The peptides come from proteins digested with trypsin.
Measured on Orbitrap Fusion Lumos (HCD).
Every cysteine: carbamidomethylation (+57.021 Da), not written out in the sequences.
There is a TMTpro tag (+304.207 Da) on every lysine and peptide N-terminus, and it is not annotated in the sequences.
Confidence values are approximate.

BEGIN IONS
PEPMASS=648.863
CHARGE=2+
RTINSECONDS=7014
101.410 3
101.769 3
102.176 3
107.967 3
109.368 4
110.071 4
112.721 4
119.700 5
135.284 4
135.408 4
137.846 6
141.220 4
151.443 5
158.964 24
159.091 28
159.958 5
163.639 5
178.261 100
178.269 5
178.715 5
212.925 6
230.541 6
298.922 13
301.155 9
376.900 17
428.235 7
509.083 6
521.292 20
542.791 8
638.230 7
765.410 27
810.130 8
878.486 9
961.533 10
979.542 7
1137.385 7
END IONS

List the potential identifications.
  SEPFLTWL, 0.95

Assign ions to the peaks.
159.091 immonium W, 765.410 b4, 521.292 b2, 961.533 b6-H2O, 878.486 b5, 979.542 b6

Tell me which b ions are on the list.
b2, b4, b5 and b6.